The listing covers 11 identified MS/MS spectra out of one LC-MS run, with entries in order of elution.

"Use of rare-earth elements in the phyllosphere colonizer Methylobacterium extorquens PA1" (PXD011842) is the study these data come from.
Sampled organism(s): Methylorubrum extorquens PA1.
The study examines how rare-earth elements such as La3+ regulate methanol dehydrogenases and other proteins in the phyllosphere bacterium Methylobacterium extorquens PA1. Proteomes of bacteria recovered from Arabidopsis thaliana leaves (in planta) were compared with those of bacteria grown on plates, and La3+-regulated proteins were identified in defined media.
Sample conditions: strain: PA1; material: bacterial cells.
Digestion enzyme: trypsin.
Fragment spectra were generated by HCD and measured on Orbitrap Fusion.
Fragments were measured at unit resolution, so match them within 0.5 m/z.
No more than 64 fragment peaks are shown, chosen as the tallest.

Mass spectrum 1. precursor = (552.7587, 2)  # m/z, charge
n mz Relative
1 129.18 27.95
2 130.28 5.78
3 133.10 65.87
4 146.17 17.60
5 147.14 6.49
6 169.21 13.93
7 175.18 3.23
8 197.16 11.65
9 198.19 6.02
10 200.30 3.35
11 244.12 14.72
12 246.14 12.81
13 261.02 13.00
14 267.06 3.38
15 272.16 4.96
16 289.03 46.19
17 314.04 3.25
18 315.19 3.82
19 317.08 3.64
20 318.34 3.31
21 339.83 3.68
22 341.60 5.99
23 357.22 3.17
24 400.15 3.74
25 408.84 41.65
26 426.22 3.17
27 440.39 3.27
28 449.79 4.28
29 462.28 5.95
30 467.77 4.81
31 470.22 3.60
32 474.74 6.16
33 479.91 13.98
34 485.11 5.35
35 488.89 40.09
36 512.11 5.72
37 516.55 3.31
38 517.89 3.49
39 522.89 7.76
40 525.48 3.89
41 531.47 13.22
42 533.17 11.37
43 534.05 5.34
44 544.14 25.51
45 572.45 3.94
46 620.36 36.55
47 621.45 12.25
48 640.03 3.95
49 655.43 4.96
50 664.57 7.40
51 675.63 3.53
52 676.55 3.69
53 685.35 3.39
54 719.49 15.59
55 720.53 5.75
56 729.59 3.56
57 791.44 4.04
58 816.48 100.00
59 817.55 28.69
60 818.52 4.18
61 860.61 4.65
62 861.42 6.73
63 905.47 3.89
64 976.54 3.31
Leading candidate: AGC(cam)PVSASEAR
Assignment confidence: 99%
Fragment assignments:
129.18,b2+
175.18,y1+
246.14,y2+
261.02,a3+
289.03,b3+
357.22,y3-H2O+
408.84,y8++
462.28,y4+
479.91,y9-H2O++
488.89,y9++
533.17,y5+
534.05,y5+ 13C
544.14,parent-H2O++
572.45,b6+
620.36,y6+
621.45,y6+ 13C
719.49,y7+
720.53,y7+ 13C
816.48,y8+
817.55,y8+ 13C
976.54,y9+

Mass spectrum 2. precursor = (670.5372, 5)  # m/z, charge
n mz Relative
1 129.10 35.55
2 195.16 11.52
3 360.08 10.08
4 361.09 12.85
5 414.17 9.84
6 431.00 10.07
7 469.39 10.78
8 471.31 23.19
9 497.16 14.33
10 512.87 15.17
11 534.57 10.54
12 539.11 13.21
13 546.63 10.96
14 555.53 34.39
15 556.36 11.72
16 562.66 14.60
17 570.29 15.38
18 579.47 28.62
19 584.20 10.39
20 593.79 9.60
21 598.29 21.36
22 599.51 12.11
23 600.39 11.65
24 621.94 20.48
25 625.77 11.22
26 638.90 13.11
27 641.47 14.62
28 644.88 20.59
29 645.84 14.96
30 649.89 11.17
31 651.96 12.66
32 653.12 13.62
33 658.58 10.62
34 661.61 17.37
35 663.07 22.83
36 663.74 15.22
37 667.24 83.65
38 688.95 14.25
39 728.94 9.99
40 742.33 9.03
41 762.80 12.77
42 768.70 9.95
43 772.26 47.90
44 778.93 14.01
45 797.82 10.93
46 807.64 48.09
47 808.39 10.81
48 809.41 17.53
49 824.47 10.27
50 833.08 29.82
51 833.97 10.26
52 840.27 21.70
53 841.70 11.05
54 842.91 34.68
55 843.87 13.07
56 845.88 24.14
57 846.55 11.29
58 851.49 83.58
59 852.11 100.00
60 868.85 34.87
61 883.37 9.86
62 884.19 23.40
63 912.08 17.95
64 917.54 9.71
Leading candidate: RPGASEAKPVRGAEEEAASERPGGEETEARPK
Assignment confidence: 90%
Fragment assignments:
129.10,a1+ or y1-H2O+
469.39,b5+
471.31,y4+
598.29,b6+
667.24,parent-H2O^5
768.70,b15++
772.26,y14++
807.64,y15++
833.08,b16++
842.91,y16++
851.49,y24+++
868.85,b17++

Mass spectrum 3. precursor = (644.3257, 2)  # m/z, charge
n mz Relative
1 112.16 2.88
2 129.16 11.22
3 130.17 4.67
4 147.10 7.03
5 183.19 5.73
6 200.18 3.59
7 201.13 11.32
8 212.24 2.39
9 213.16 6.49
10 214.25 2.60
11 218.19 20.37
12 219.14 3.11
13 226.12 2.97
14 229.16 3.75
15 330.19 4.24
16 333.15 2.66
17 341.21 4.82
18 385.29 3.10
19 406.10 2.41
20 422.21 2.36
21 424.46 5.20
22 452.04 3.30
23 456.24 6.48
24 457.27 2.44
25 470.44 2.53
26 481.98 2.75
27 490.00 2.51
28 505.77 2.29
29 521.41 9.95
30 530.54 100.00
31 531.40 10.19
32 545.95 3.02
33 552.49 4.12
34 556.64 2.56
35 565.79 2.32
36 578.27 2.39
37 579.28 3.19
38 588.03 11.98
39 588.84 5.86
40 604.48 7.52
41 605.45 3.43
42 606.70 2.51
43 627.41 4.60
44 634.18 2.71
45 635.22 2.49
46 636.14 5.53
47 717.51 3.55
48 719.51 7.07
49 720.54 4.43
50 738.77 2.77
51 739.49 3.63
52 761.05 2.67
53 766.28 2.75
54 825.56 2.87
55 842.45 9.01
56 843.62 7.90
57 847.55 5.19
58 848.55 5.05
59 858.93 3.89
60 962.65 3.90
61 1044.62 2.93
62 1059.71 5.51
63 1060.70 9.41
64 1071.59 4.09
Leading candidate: LDPDKDGTLDAK
Assignment confidence: 99%
Fragment assignments:
129.16,y1-H2O+
147.10,y1+
200.18,y2-H2O+
201.13,a2+ or y2-NH3+
218.19,y2+
229.16,b2+
333.15,y3+
521.41,y10-H2O++
530.54,y10++
552.49,b5-NH3+
588.03,y11++
604.48,y6+
605.45,y6+ 13C
719.51,y7+
825.56,b8-NH3+
842.45,b8+
847.55,y8+
962.65,y9+
1059.71,y10+

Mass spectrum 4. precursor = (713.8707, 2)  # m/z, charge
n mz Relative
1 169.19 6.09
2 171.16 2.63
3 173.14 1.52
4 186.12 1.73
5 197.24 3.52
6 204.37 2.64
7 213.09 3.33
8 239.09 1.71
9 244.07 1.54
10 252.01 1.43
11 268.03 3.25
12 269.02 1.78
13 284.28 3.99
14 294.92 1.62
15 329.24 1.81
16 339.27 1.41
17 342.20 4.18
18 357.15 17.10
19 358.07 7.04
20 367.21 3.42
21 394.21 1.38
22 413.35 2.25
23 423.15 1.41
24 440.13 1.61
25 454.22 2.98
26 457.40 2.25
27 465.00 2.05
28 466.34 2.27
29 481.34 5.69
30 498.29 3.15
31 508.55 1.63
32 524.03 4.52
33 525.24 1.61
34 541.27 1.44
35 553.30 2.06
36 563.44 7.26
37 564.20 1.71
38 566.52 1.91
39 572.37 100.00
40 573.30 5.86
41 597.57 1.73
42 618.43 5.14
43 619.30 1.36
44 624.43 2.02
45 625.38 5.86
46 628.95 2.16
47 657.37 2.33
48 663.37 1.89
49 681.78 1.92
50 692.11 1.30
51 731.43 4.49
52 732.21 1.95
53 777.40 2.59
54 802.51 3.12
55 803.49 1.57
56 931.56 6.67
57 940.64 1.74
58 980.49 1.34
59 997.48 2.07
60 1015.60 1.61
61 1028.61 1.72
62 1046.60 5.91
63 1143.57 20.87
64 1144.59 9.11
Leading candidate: LGIPDEALHNYGK
Assignment confidence: 99%
Fragment assignments:
171.16,b2+
284.28,b3+
367.21,y3+
466.34,y8++
481.34,y4+
524.03,y9++
572.37,y10++
618.43,y5+
619.30,y5+ 13C
625.38,b6+
628.95,y11++
657.37,y12++
731.43,y6+
802.51,y7+
803.49,y7+ 13C
931.56,y8+
1046.60,y9+
1143.57,y10+
1144.59,y10+ 13C

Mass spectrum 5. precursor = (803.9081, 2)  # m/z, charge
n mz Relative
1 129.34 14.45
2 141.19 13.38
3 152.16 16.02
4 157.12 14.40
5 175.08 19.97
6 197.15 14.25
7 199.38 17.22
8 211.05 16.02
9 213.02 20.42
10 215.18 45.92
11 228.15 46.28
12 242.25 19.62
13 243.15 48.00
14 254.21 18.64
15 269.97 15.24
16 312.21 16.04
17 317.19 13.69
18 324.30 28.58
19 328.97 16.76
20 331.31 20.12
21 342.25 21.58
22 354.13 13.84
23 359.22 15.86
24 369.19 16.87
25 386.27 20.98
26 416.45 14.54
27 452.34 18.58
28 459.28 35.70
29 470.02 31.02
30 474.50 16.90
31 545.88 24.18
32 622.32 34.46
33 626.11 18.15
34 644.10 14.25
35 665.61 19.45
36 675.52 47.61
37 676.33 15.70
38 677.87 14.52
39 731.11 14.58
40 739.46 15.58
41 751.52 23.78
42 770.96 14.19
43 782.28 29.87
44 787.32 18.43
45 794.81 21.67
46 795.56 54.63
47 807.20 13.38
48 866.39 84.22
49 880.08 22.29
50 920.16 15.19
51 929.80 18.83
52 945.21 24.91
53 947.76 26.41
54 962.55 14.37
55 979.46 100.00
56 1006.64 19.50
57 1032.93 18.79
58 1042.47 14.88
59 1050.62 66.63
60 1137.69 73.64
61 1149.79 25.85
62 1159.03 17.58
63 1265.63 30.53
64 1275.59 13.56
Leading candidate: EIVQSALDEYGAGVR
Assignment confidence: 99%
Fragment assignments:
157.12,y1-H2O+
175.08,y1+
215.18,a2+
243.15,b2+
324.30,b3-H2O+
331.31,y3+
342.25,b3+
452.34,b4-H2O+
459.28,y5+
622.32,y6+
739.46,y14++
751.52,y7+
794.81,parent-H2O++
866.39,y8+
979.46,y9+
1050.62,y10+
1137.69,y11+
1265.63,y12+

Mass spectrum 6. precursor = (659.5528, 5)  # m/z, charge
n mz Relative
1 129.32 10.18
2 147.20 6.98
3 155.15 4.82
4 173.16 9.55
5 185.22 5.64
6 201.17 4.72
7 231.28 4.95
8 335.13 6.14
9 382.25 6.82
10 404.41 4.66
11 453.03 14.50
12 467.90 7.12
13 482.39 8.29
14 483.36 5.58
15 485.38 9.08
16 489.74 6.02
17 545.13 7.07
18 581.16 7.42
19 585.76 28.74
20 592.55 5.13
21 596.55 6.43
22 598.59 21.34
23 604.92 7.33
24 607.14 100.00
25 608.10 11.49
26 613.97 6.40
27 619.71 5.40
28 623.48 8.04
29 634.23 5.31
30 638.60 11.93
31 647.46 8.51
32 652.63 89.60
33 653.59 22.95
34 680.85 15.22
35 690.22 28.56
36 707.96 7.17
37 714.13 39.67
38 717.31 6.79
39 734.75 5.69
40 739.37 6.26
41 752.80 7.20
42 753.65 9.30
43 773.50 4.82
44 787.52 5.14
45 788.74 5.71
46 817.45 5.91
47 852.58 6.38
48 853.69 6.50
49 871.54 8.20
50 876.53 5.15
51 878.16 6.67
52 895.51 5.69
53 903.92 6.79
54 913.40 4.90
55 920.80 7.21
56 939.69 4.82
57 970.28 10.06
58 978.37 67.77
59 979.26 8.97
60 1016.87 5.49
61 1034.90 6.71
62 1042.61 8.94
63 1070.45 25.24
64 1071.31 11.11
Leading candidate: VTAVRNPAELPHRELGVDIALEC(cam)TGIFTSK
Assignment confidence: 90%
Fragment assignments:
129.32,y1-H2O+
147.20,y1+
173.16,a2+
201.17,b2+
482.39,y4+
623.48,b6-H2O+
652.63,y6+
653.59,y6+ 13C
690.22,b19+++
714.13,b20+++
753.65,y7+
895.51,y8-H2O+
978.37,b18++
1042.61,y9+
1070.45,b20++

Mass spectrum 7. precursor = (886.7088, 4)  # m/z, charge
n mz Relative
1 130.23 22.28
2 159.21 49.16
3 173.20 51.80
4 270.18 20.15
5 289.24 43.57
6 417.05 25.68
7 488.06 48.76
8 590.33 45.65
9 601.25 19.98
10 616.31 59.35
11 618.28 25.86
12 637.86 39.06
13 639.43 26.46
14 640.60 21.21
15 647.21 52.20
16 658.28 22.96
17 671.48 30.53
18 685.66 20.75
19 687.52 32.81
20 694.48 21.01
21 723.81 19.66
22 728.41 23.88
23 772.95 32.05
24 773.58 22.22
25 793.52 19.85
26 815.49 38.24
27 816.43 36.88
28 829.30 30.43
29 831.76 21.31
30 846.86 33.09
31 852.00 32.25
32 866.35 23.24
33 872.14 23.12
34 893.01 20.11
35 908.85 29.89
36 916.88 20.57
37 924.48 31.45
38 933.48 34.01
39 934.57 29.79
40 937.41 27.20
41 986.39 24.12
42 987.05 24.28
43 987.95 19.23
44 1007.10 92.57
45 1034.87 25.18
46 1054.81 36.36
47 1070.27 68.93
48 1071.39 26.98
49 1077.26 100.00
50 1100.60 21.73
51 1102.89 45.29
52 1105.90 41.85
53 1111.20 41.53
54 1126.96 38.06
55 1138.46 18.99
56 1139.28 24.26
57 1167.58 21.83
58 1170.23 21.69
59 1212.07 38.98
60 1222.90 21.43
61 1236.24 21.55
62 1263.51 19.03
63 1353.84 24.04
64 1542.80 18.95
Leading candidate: TVDPRPVAGTQGLIATTWHPTLETWGAAQAQNR
Assignment confidence: 99%
Fragment assignments:
159.21,W immonium
173.20,a2+
289.24,y2+
417.05,y3+
488.06,y4+
590.33,b12++
616.31,y5+
647.21,b13++
687.52,y6+
723.81,y13++
815.49,y8+
933.48,y16++ or b18++
1034.87,y18++
1070.27,y19++
1077.26,y30+++
1100.60,b21++
1102.89,y10+
1126.96,y20++
1212.07,y22++
1263.51,b24-H2O++
1542.80,y14+

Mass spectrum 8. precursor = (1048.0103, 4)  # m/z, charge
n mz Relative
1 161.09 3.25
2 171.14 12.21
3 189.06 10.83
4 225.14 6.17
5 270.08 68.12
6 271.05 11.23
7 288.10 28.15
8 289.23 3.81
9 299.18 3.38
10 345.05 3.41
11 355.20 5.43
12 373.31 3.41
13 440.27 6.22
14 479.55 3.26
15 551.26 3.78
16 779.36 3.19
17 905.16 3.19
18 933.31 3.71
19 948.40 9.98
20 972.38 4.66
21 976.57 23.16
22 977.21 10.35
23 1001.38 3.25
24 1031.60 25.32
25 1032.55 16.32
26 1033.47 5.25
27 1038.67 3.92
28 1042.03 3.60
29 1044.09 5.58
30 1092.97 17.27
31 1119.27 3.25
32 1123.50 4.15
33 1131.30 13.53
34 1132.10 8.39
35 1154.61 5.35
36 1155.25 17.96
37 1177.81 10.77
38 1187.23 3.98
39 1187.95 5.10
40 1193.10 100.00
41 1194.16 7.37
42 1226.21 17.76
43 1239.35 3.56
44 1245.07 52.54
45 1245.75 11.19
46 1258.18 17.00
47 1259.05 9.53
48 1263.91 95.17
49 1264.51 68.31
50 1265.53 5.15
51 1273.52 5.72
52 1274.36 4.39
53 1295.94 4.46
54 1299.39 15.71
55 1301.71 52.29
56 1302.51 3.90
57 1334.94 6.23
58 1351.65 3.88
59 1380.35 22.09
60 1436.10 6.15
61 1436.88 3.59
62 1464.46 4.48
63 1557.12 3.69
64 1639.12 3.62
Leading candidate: STVIGGVNADYSVLTDKDEAGNRQTHWQDPWLFAQNR
Assignment confidence: 90%
Fragment assignments:
161.09,a2+
171.14,b2-H2O+
189.06,b2+
270.08,b3-H2O+
288.10,b3+
373.31,a4+
440.27,b5-H2O+
976.57,y24+++
1031.60,y8+
1032.55,y8+ 13C
1092.97,y27+++
1131.30,y28+++
1177.81,y19++
1226.21,y20-H2O++
1245.07,y32+++
1263.91,y33+++
1299.39,y21++
1301.71,y34+++

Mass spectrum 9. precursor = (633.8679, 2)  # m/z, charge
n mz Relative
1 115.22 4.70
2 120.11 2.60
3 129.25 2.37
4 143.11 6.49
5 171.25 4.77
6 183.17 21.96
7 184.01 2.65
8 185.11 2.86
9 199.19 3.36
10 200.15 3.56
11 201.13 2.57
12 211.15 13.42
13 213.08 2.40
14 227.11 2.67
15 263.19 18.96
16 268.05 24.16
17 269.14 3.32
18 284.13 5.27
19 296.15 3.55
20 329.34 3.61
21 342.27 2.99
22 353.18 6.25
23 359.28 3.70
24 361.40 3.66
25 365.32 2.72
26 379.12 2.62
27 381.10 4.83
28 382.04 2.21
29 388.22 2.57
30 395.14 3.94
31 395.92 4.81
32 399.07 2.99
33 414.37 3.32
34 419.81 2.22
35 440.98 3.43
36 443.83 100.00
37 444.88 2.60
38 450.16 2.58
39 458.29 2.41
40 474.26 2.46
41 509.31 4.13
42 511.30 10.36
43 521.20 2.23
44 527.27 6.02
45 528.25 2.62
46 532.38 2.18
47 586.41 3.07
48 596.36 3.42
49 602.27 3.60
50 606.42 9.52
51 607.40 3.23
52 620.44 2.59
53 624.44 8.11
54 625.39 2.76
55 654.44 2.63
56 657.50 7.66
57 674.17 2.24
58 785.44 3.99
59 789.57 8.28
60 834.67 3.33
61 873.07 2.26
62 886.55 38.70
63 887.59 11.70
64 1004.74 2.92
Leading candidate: GLPLPPGMKLPF
Assignment confidence: 90%
Fragment assignments:
120.11,F immonium
143.11,a2+
171.25,b2+
263.19,y2+
268.05,b3+
443.83,y8++
789.57,y7+
886.55,y8+
887.59,y8+ 13C
1004.74,b10+

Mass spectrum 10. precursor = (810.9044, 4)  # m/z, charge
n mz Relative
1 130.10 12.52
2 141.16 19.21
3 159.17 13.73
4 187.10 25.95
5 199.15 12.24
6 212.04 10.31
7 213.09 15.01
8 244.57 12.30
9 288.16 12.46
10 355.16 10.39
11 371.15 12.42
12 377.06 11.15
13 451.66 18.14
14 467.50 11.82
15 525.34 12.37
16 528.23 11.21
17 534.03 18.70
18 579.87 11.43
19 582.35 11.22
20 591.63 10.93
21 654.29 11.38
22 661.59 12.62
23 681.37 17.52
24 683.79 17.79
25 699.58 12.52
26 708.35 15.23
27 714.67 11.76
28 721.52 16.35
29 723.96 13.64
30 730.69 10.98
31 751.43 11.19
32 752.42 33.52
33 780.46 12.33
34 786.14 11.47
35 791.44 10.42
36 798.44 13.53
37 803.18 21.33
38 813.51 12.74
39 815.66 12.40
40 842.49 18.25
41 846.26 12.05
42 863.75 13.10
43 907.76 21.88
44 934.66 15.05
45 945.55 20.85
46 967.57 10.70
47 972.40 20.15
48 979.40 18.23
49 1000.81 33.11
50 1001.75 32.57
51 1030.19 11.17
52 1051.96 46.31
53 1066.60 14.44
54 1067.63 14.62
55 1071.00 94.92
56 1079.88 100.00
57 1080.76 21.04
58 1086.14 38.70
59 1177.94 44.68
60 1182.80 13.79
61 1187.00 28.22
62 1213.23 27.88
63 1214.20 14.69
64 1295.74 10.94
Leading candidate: GETQALVVATLGTGEDEQFIDALEGTYKER
Assignment confidence: 90%
Fragment assignments:
159.17,a2+
187.10,b2+
288.16,b3+
534.03,y9++
681.37,b7-H2O+
714.67,b15++
721.52,y12++
780.46,b8-H2O+
798.44,b8+
907.76,y15++
972.40,y16++
1000.81,y17++
1066.60,y9+
1079.88,y19++
1187.00,y21++

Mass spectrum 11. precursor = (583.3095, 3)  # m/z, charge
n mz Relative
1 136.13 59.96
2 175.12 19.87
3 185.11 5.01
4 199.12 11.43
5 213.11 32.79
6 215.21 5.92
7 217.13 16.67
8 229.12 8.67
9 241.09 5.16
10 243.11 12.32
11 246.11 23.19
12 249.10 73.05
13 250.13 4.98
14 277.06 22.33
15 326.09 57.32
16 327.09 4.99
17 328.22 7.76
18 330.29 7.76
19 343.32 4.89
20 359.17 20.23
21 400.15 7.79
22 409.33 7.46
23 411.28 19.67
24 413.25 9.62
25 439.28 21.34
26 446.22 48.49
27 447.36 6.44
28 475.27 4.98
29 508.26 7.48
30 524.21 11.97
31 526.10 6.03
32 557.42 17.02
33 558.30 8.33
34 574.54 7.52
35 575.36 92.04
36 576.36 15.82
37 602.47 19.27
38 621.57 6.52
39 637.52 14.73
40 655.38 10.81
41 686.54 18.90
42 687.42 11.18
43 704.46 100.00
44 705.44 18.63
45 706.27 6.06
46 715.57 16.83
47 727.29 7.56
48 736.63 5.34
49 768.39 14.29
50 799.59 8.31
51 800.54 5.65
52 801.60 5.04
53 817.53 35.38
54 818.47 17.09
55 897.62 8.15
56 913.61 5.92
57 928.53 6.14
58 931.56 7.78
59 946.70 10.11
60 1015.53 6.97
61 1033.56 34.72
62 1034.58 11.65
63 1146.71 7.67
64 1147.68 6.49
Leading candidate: YLPDLLSELEESLAR
Assignment confidence: 99%
Fragment assignments:
136.13,Y immonium
175.12,y1+
229.12,y2-NH3+
246.11,y2+
249.10,a2+
277.06,b2+
359.17,y3+
409.33,y7++
446.22,y4+
447.36,y4+ 13C
508.26,y9-H2O++
557.42,y5-H2O+
558.30,y5-H2O+ 13C
575.36,y5+
576.36,y5+ 13C
602.47,b5+
621.57,y11-H2O++
686.54,b12-H2O++ or y6-H2O+
704.46,y6+
705.44,y6+ 13C
715.57,b6+
736.63,y13++
817.53,y7+
818.47,y7+ 13C
928.53,y8-H2O+
931.56,b8+
946.70,y8+
1015.53,y9-H2O+
1033.56,y9+
1034.58,y9+ 13C
1146.71,y10+
1147.68,y10+ 13C